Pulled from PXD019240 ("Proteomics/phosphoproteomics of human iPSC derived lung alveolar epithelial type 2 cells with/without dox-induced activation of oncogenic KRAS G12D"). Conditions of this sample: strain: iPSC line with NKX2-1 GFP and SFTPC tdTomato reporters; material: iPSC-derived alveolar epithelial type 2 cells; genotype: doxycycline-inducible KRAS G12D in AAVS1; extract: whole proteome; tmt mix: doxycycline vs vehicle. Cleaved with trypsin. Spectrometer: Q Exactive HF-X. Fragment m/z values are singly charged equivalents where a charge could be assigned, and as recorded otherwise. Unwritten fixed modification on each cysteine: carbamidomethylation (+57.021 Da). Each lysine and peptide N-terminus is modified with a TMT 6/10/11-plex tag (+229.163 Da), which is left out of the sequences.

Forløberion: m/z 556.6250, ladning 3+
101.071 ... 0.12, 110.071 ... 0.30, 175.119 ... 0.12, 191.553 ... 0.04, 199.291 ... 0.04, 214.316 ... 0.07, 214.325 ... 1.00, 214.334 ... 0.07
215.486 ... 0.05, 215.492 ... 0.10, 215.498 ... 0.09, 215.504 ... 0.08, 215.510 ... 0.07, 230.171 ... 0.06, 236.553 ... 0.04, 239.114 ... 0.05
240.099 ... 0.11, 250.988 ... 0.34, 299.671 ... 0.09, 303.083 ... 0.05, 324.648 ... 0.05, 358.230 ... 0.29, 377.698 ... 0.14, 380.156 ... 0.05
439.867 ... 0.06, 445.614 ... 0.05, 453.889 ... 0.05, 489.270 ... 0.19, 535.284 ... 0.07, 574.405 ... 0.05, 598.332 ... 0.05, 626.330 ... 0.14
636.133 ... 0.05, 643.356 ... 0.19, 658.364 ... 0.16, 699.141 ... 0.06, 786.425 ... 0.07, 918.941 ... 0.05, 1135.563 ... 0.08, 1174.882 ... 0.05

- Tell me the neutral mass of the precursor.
  That works out to 1666.853 Da: (m/z − 1.00728) × 3.

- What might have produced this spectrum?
  - QMHQQQQVQQR 99%

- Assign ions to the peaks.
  {"175.12": "y1", "658.36": "y5", "786.43": "y6", "358.23": "b1", "489.27": "b2", "626.33": "b3", "377.70": "b4++", "598.33": "a3", "101.07": "imm(Q)", "110.07": "imm(H)", "230.17": "whole tag"}

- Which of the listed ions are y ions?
  y1, y5 and y6.

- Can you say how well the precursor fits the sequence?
  m/z (calc) = 556.6248; error = +0.4 ppm.

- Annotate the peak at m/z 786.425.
  m/z 786.425 represents y6, namely the last 6 residues (QQVQQR), charge 1+.

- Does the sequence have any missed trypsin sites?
  Zero missed sites.